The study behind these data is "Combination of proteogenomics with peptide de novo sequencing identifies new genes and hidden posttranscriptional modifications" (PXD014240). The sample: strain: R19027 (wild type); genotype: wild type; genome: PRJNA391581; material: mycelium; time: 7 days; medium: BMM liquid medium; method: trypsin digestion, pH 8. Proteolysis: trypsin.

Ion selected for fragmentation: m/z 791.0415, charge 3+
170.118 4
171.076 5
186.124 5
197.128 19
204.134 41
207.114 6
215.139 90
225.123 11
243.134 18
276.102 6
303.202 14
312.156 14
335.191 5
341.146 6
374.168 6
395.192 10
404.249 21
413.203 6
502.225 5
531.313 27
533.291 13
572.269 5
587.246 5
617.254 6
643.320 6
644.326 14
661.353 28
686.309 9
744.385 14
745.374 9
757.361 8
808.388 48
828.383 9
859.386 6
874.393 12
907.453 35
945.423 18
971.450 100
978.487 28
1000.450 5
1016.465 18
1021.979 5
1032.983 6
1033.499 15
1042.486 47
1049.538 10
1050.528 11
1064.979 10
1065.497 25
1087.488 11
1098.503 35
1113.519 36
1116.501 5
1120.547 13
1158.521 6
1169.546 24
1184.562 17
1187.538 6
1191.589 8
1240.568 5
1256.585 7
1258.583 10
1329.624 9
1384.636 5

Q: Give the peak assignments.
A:
m/z 204.13: y2 +GK
m/z 303.20: y3 +V
m/z 404.25: y4 +T
m/z 533.29: y5 +E
m/z 661.35: y6 +Q
m/z 808.39: y7 +M(+15.99)
m/z 971.45: y8 +Y
m/z 1042.49: y9 +A
m/z 1113.52: y10 +A
m/z 1184.56: y11 +A
m/z 1384.64: y13 +EA
m/z 1064.98: y20^2
m/z 243.13: b2 +EI
m/z 859.39: b8
m/z 1116.50: b10 +KE
m/z 1187.54: b11 +A
m/z 1258.58: b12 +A
m/z 1329.62: b13 +A
m/z 186.12: y2-18
m/z 644.33: y6-17
m/z 744.39: y7-64
m/z 907.45: y8-64
m/z 978.49: y9-64
m/z 225.12: b2-18
m/z 312.16: b3-18
m/z 413.20: b4-18
m/z 1098.50: b10-18
m/z 1169.55: b11-18
m/z 1240.57: b12-18
m/z 215.14: a2
m/z 276.10: internal-M(+15.99)Q
m/z 374.17: internal-STGQ

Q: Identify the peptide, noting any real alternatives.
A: EISTGQQDKEAAAAYM(+15.99)QETVGK
Estimated confidence: 99%

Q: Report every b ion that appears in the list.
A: b2, b8, b10, b11, b12 and b13.

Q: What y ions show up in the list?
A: y2, y3, y4, y5, y6, y7, y8, y9, y10, y11, y13 and y20.

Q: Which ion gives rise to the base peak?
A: The identity of the m/z 971.450 peak is y8: the last 8 residues (YMQETVGK), charge 1+.